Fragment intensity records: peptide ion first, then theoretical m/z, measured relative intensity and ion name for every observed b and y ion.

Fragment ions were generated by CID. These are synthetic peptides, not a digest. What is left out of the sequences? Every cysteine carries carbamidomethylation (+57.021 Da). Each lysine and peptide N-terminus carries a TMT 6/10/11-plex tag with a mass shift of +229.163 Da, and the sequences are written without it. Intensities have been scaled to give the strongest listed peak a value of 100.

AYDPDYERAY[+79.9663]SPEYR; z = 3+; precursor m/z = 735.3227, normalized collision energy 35
	301.207 / 2 [b1]
	338.182 / 17 [y2]
	464.271 / 2 [b2]
	561.242 / 5 [y8(2+)]
	564.278 / 2 [y4]
	579.298 / 70 [b3]
	620.296 / 3 [b8(2+)]
	651.310 / 2 [y5]
	655.814 / 1 [b9(2+)]
	707.295 / 19 [y10(2+)]
	764.809 / 12 [y11(2+)]
	777.329 / 2 [b10(2+)]
	791.377 / 17 [b5]
	813.335 / 100 [y12(2+)]
	820.845 / 2 [b11(2+)]
	894.339 / 3 [y6]
	933.893 / 37 [b13(2+)]
	954.441 / 1 [b6]
	965.376 / 3 [y7]
	1015.425 / 4 [b14(2+)]
	1083.483 / 2 [b7]

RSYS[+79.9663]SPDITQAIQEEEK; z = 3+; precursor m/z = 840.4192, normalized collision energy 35
	317.684 / 10 [y3(2+)]
	318.687 / 3 [b3(2+)]
	376.276 / 46 [y1]
	382.205 / 2 [y4(2+)]
	386.271 / 10 [b1]
	402.186 / 2 [b4(2+)]
	445.702 / 4 [b5(2+)]
	446.235 / 4 [y5(2+)]
	473.303 / 25 [b2]
	494.229 / 8 [b6(2+)]
	502.777 / 60 [y6(2+)]
	505.318 / 33 [y2]
	538.295 / 2 [y7(2+)]
	551.742 / 35 [b7(2+)]
	602.325 / 12 [y8(2+)]
	608.284 / 25 [b8(2+)]
	634.361 / 44 [y3]
	636.367 / 9 [b3]
	652.848 / 10 [y9(2+)]
	658.808 / 7 [b9(2+)]
	709.390 / 84 [y10(2+)]
	722.837 / 26 [b10(2+)]
	758.356 / 83 [b11(2+)]
	763.404 / 74 [y4]
	766.904 / 41 [y11(2+)]
	803.365 / 23 [b4]
	814.898 / 81 [b12(2+)]
	815.430 / 77 [y12(2+)]
	858.946 / 11 [y13(2+)]
	878.927 / 61 [b13(2+)]
	890.397 / 24 [b5]
	891.462 / 100 [y5]
	942.445 / 5 [y14(2+)]
	943.448 / 41 [b14(2+)]
	987.450 / 5 [b6]
	1004.546 / 46 [y6]
	1007.970 / 27 [b15(2+)]
	1023.977 / 21 [y15(2+)]
	1067.493 / 5 [y16(2+)]
	1072.491 / 38 [b16(2+)]
	1075.583 / 71 [y7]
	1102.477 / 8 [b7]
	1203.642 / 14 [y8]
	1215.561 / 10 [b8]
	1304.690 / 25 [y9]
	1316.609 / 3 [b9]
	1417.774 / 19 [y10]
	1515.704 / 5 [b11]
	1532.801 / 3 [y11]
	1628.788 / 1 [b12]
	1629.853 / 4 [y12]

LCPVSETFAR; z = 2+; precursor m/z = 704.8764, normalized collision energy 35
	246.156 / 3 [y2]
	343.254 / 46 [b1]
	393.224 / 5 [y3]
	453.738 / 1 [y8(2+)]
	494.272 / 46 [y4]
	503.285 / 62 [b2]
	533.753 / 6 [y9(2+)]
	600.338 / 13 [b3]
	623.315 / 7 [y5]
	699.406 / 3 [b4]
	710.347 / 7 [y6]
	786.438 / 17 [b5]
	809.415 / 8 [y7]
	906.468 / 100 [y8]
	915.481 / 45 [b6]
	1016.528 / 24 [b7]
	1066.499 / 85 [y9]
	1163.597 / 14 [b8]
	1234.634 / 30 [b9]

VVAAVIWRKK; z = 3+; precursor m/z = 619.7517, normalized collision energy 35
	329.239 / 18 [b1]
	376.276 / 20 [y1]
	428.307 / 11 [b2]
	445.321 / 2 [y3(2+)]
	499.344 / 9 [b3]
	538.361 / 7 [y4(2+)]
	562.861 / 11 [b8(2+)]
	570.381 / 11 [b4]
	594.903 / 5 [y5(2+)]
	644.437 / 7 [y6(2+)]
	669.450 / 11 [b5]
	679.955 / 16 [y7(2+)]
	715.474 / 34 [y8(2+)]
	733.534 / 9 [y2]
	741.490 / 11 [b9(2+)]
	765.008 / 100 [y9(2+)]
	782.534 / 9 [b6]

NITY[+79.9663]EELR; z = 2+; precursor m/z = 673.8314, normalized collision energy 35
	288.203 / 71 [y2]
	344.213 / 27 [b1]
	417.246 / 16 [y3]
	457.297 / 22 [b2]
	546.288 / 4 [y4]
	558.345 / 16 [b3]
	789.318 / 7 [y5]
	801.375 / 9 [b4]
	890.366 / 29 [y6]
	930.417 / 31 [b5]
	1003.450 / 22 [y7]
	1059.460 / 100 [b6]
	1172.544 / 31 [b7]

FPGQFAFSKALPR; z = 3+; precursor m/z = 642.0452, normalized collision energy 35
	272.172 / 3 [y2]
	377.239 / 13 [b1]
	385.256 / 1 [y3]
	407.279 / 1 [y5(2+)]
	450.795 / 2 [y6(2+)]
	456.293 / 2 [y4]
	524.329 / 3 [y7(2+)]
	531.313 / 2 [b3]
	559.848 / 3 [y8(2+)]
	633.382 / 2 [y9(2+)]
	659.371 / 8 [b4]
	697.411 / 2 [y10(2+)]
	725.922 / 5 [y11(2+)]
	734.921 / 4 [b9(2+)]
	770.440 / 16 [b10(2+)]
	774.448 / 100 [y12(2+)]
	806.440 / 2 [b5]
	813.551 / 5 [y5]
	826.982 / 18 [b11(2+)]
	875.508 / 3 [b12(2+)]
	877.477 / 5 [b6]
	900.583 / 3 [y6]
	1047.651 / 3 [y7]
	1118.688 / 2 [y8]
	1393.815 / 2 [y10]

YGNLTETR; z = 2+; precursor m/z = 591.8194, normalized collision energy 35
	175.119 / 4 [y1]
	276.167 / 74 [y2]
	367.196 / 1 [y6(2+)]
	393.234 / 7 [b1]
	405.209 / 2 [y3]
	450.255 / 2 [b2]
	506.257 / 2 [y4]
	564.298 / 8 [b3]
	619.341 / 3 [y5]
	677.382 / 11 [b4]
	733.384 / 2 [y6]
	778.430 / 14 [b5]
	790.405 / 13 [y7]
	907.472 / 100 [b6]
	1008.520 / 11 [b7]

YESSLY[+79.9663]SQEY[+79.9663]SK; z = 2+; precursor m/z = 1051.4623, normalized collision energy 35
	376.276 / 46 [y1]
	393.234 / 28 [b1]
	463.308 / 22 [y2]
	522.276 / 100 [b2]
	609.308 / 44 [b3]
	696.340 / 37 [b4]
	703.796 / 8 [y8(2+)]
	706.337 / 40 [y3]
	747.312 / 6 [y9(2+)]
	790.828 / 10 [y10(2+)]
	809.424 / 40 [b5]
	835.380 / 7 [y4]
	855.349 / 3 [y11(2+)]
	963.439 / 18 [y5]
	1050.471 / 3 [y6]
	1052.454 / 4 [b6]
	1139.486 / 9 [b7]
	1267.545 / 20 [b8]
	1293.500 / 32 [y7]
	1396.587 / 27 [b9]
	1406.584 / 26 [y8]
	1493.616 / 22 [y9]
	1580.648 / 39 [y10]
	1639.617 / 17 [b10]
	1709.691 / 11 [y11]
	1726.649 / 5 [b11]

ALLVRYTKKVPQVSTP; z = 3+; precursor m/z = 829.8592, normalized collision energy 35
	301.207 / 3 [b1]
	414.291 / 5 [b2]
	473.308 / 2 [b6(2+)]
	527.375 / 2 [b3]
	626.444 / 3 [b4]
	628.330 / 5 [y6]
	702.461 / 3 [b8(2+)]
	721.461 / 2 [y9(2+)]
	771.985 / 28 [y10(2+)]
	782.545 / 100 [b5]
	853.516 / 8 [y11(2+)]
	881.090 / 13 [b9(2+)]
	930.624 / 51 [b10(2+)]
	931.567 / 13 [y12(2+)]
	979.150 / 2 [b11(2+)]
	981.101 / 5 [y13(2+)]
	1037.643 / 8 [y14(2+)]
	1043.179 / 10 [b12(2+)]
	1046.656 / 2 [b7]
	1084.656 / 2 [y8]
	1092.714 / 8 [b13(2+)]
	1094.185 / 8 [y15(2+)]
	1136.230 / 13 [b14(2+)]
	1186.753 / 7 [b15(2+)]

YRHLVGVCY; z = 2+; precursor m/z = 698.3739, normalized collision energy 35
	342.112 / 34 [y2]
	393.234 / 6 [b1]
	400.242 / 26 [b4(2+)]
	441.180 / 10 [y3]
	449.777 / 42 [b5(2+)]
	478.287 / 59 [b6(2+)]
	498.202 / 3 [y4]
	527.822 / 82 [b7(2+)]
	549.335 / 18 [b2]
	597.270 / 7 [y5]
	607.837 / 100 [b8(2+)]
	686.394 / 9 [b3]
	710.354 / 5 [y6]
	799.478 / 19 [b4]
	847.413 / 12 [y7]
	898.546 / 22 [b5]
	955.568 / 11 [b6]
	1003.514 / 10 [y8]
	1054.636 / 35 [b7]

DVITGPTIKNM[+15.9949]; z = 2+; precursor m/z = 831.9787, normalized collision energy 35
	345.197 / 54 [b1]
	444.266 / 57 [b2]
	553.807 / 1 [y8(2+)]
	557.350 / 78 [b3]
	637.354 / 18 [y3]
	658.397 / 55 [b4]
	659.884 / 21 [y10(2+)]
	692.434 / 63 [b9(2+)]
	715.419 / 37 [b5]
	749.456 / 100 [b10(2+)]
	750.438 / 30 [y4]
	851.486 / 2 [y5]
	913.519 / 8 [b7]
	948.539 / 27 [y6]
	1005.560 / 42 [y7]
	1026.603 / 16 [b8]
	1106.608 / 51 [y8]
	1219.692 / 21 [y9]
	1318.760 / 11 [y10]
	1383.861 / 1 [b9]

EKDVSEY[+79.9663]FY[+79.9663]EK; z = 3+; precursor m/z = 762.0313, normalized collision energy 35
	359.213 / 9 [b1]
	376.276 / 27 [y1]
	416.252 / 100 [b3(2+)]
	448.212 / 2 [y4(2+)]
	465.787 / 43 [b4(2+)]
	505.318 / 10 [y2]
	509.303 / 19 [b5(2+)]
	569.727 / 2 [y5(2+)]
	573.824 / 28 [b6(2+)]
	634.248 / 3 [y6(2+)]
	677.764 / 7 [y7(2+)]
	695.339 / 27 [b7(2+)]
	716.471 / 5 [b2]
	727.298 / 1 [y8(2+)]
	748.348 / 8 [y3]
	768.873 / 4 [b8(2+)]
	831.498 / 7 [b3]
	890.388 / 8 [b9(2+)]
	895.416 / 17 [y4]
	930.566 / 7 [b4]
	954.909 / 8 [b10(2+)]
	963.441 / 8 [y10(2+)]
	1017.598 / 7 [b5]
	1138.446 / 10 [y5]
	1146.641 / 7 [b6]
	1267.489 / 2 [y6]
	1354.521 / 10 [y7]
	1453.589 / 10 [y8]

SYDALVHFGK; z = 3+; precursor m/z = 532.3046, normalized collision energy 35
	290.686 / 3 [y3(2+)]
	317.202 / 2 [b1]
	359.216 / 75 [y4(2+)]
	376.276 / 35 [y1]
	408.750 / 10 [y5(2+)]
	433.297 / 85 [y2]
	465.292 / 9 [y6(2+)]
	480.266 / 16 [b2]
	500.811 / 57 [y7(2+)]
	508.274 / 89 [b7(2+)]
	558.324 / 8 [y8(2+)]
	580.366 / 100 [y3]
	581.808 / 48 [b8(2+)]
	595.292 / 55 [b3]
	610.319 / 11 [b9(2+)]
	639.856 / 8 [y9(2+)]
	666.330 / 27 [b4]
	717.424 / 25 [y4]
	779.414 / 33 [b5]
	816.493 / 3 [y5]
	878.482 / 74 [b6]

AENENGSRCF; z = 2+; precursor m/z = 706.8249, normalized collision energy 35
	301.207 / 18 [b1]
	326.117 / 13 [y2]
	430.250 / 34 [b2]
	435.182 / 5 [y7(2+)]
	482.218 / 3 [y3]
	492.204 / 1 [y8(2+)]
	544.293 / 100 [b3]
	569.250 / 5 [y4]
	624.285 / 43 [b9(2+)]
	626.271 / 13 [y5]
	673.335 / 70 [b4]
	740.314 / 53 [y6]
	787.378 / 28 [b5]
	844.400 / 18 [b6]
	869.357 / 9 [y7]
	931.432 / 20 [b7]
	983.400 / 43 [y8]
	1087.533 / 1 [b8]
	1112.443 / 19 [y9]